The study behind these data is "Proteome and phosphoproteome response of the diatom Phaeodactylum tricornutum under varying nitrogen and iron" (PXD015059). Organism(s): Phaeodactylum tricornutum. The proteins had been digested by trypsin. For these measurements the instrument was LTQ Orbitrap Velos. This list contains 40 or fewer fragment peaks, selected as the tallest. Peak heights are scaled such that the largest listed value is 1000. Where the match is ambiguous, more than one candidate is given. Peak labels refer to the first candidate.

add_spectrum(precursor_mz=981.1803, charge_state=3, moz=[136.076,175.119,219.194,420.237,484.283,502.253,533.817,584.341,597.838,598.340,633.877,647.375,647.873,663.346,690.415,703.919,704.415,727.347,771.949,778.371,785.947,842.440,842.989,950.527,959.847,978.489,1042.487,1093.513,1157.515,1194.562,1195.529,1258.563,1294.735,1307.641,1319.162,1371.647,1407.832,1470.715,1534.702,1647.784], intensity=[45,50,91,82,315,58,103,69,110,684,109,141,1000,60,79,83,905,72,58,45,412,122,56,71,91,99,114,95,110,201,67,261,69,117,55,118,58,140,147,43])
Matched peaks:
y1	175.119
y5	727.347
y8	1042.487
y9	1157.515
y10	1258.563
y11	1371.647
y12	1534.702
y13	1647.784
b1	420.237
b3²⁺	484.283
b4²⁺	533.817
b5²⁺	598.340
b6	1294.735
b6²⁺	647.873
b7	1407.832
b7²⁺	704.415
b8²⁺	785.947
b11²⁺	950.527
y5-CH4SO	663.346
y6-CH4SO	778.371
y8-CH4SO	978.489
y9-CH4SO	1093.513
y10-CH4SO	1194.562
y11-CH4SO	1307.641
b17-NH3²⁺	1319.162
p-CH4SO³⁺	959.847
Imm-Y	136.076
Suggested sequence: (itraq8)-DK(itraq8)DVEVIYLTDSIDEYM(ox)LR (99%)
Modified residues: an iTRAQ 8-plex tag on the N-terminus, an iTRAQ 8-plex tag on K2 and oxidation on M17
Formula: C116[13C]14H209N29[15N]2O43S
Theoretical neutral mass: 2940.5252 Da
Precursor error: -2.1 ppm
Cleavages seen: 12 of 18
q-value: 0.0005
From protein: Heat shock protein 90 (PTTT1_LOCUS36965, A0A8J9SS28)
Location: 531-549
Organism: Phaeodactylum tricornutum
Measured neutral mass: 2940.519 Da